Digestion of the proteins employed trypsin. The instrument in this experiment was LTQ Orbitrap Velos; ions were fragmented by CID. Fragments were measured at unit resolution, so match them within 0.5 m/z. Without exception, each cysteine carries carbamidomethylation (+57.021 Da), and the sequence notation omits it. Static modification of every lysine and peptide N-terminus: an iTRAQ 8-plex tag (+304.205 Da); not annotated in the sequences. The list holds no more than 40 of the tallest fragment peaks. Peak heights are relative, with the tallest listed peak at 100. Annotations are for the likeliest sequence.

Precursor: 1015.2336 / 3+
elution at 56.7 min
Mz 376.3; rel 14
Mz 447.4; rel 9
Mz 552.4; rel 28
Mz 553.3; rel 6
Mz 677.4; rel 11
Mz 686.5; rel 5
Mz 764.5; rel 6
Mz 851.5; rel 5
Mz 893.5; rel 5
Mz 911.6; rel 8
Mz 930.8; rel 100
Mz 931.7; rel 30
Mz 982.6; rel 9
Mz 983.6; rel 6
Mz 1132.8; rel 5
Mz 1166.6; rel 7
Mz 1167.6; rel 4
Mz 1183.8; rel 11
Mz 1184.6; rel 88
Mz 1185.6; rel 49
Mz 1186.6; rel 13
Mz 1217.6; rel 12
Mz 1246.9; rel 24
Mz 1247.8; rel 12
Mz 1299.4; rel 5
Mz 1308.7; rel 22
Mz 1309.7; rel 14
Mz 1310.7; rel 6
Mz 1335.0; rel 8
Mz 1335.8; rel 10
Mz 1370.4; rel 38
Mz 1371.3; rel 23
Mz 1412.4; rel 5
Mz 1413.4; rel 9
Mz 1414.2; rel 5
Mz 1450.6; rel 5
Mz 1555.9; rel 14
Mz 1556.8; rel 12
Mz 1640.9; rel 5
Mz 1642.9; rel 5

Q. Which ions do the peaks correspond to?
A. [(930.8, "y14++"), (1184.6, "b9 or y19++"), (552.4, "y2"), (1246.9, "b21++"), (376.3, "b1"), (1217.6, "y9"), (677.4, "b4"), (982.6, "b7"), (447.4, "b2"), (911.6, "b6"), (1335.0, "y22++"), (1166.6, "b9-H2O"), (764.5, "b5"), (553.3, "y2 13C"), (983.6, "b7 13C"), (1132.8, "b19++"), (1642.9, "a13"), (893.5, "b6-H2O"), (851.5, "y5"), (1299.4, "y21++"), (1167.6, "b9-H2O 13C")]

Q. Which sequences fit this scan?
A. AATESFASDPILYRPVAVALDTK
Conf.: confident

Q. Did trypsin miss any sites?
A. None.